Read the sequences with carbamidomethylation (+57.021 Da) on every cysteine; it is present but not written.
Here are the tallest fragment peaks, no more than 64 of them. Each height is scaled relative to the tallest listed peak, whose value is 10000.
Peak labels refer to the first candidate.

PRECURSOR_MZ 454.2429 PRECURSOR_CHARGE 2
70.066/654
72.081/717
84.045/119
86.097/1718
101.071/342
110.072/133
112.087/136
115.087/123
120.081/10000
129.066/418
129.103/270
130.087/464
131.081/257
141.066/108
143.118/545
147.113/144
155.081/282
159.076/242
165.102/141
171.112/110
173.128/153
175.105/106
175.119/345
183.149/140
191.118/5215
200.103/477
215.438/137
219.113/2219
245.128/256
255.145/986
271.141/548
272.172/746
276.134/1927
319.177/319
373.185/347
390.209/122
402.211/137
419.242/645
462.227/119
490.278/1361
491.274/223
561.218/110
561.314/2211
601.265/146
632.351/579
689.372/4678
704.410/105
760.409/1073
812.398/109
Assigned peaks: [(175.119, "y(1) +R"), (272.172, "y(2) +P"), (419.242, "y(3) +F"), (490.278, "y(4) +A"), (561.314, "y(5) +A"), (632.351, "y(6) +A"), (689.372, "y(7) +G"), (760.409, "y(8) +A"), (219.113, "b(2) +FA"), (276.134, "b(3) +G"), (255.145, "y(2)-NH3"), (402.211, "y(3)-NH3"), (191.118, "a(2)"), (101.071, "int(AG-CO)"), (129.066, "int(AG)"), (200.103, "int(AGA)"), (245.128, "int(FP)"), (271.141, "int(AGAA)"), (70.066, "imm. P"), (112.087, "imm. R-NH3"), (120.081, "imm. F")]
Match: FAGAAAFPR
Confidence in the match: very high, 99%
Calculated mass: 906.4712 Da

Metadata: Source organism: Frankia alni. Experimental condition: strain: ACN14a. Digested with trypsin. The spectra were recorded on Q Exactive HF.